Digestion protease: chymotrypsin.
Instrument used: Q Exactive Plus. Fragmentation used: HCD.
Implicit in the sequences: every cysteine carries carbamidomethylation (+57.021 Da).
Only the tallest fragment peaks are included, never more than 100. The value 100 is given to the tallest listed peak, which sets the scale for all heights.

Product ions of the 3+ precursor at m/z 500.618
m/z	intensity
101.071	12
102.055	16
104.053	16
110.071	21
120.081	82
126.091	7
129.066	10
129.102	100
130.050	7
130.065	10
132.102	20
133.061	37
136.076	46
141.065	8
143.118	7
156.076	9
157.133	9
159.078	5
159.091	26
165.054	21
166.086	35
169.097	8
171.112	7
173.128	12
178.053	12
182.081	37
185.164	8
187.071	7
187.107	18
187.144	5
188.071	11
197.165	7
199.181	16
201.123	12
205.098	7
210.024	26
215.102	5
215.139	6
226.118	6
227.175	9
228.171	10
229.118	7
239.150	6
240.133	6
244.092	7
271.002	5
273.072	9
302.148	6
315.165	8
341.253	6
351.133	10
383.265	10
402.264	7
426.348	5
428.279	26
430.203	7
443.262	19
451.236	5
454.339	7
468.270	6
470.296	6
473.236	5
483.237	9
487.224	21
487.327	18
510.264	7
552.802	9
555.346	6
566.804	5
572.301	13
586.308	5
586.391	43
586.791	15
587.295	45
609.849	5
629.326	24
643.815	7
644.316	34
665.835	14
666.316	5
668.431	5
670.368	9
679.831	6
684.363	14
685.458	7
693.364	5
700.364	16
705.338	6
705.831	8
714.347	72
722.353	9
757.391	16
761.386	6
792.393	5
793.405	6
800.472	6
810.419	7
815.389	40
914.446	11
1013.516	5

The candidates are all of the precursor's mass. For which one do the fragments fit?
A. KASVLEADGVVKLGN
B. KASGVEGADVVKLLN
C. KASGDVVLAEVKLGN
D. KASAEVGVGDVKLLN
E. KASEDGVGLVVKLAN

Option: B; peptide: KASGVEGADVVKLLN. How many b and y ions does each candidate match? 1 for A, 13 for B, 1 for C, 5 for D and 1 for E.

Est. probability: 99%
What each peak is: 133.061 y1+, 487.327 y4+, 586.391 y5+, 685.458 y6+, 800.472 y7+, 443.262 b5+, 572.301 b6+, 629.326 b7+, 315.165 b7++, 700.364 b8+, 815.389 b9+, 914.446 b10+, 1013.516 b11+, 229.118 y2-NH3+, 470.296 y4-NH3+, 668.431 y6-NH3+, 102.055 imm. E